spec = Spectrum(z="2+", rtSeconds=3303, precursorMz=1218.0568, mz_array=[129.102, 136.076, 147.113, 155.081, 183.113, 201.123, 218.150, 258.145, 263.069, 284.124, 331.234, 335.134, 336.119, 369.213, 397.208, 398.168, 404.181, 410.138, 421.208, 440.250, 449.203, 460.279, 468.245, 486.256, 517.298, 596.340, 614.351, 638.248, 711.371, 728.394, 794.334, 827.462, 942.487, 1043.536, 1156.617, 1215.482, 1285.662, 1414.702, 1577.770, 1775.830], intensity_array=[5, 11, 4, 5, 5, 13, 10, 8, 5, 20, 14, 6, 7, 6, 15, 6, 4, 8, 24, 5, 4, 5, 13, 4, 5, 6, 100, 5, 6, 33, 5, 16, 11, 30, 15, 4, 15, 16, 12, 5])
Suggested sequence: YGN(deam)LFDM(ox)YEEITDVNPGELAK, 85% / YGNLFDM(ox)YEEITDVNPGELAK selected as M+1, 5%
Either deamidation, or the instrument picked a heavier isotope.
Modified residues: deamidation on N3 and oxidation on M7 | Elemental formula: C108H159N23O39S | Calculated monoisotopic mass: 2434.0886 Da | Cleavages seen: 16 of 20 | Species: Prevotella intermedia | Precursor neutral mass: 2434.099 Da | Stretches of unproven order: Y1-N3, F5-M7
Ions assigned, taking the likeliest candidate:
  147.113 y1
  218.150 y2
  331.234 y3
  460.279 y4
  517.298 y5
  614.351 y6
  728.394 y7
  827.462 y8
  942.487 y9
  1043.536 y10
  1156.617 y11
  1285.662 y12
  1414.702 y13
  1577.770 y14
  336.119 b3
  449.203 b4
  129.102 y1-H2O
  201.123 y2-NH3
  596.340 y6-H2O
  711.371 y7-NH3
  1775.830 y16-CH4SO
  794.334 b7-CH4SO
  1215.482 b10-CH4SO
  421.208 a4
  155.081 int(PG)
  263.069 int(DM(ox))
  284.124 int(PGE)
  397.208 int(PGEL)
  398.168 int(NPGE)
  410.138 int(FDM(ox))
  468.245 int(PGELA)
  136.076 imm. Y

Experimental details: Origin (species): Prevotella intermedia ATCC 25611 = DSM 20706. The sample: strain: ATCC 25611. Proteins were proteolysed with trypsin. Run on Orbitrap Fusion Lumos.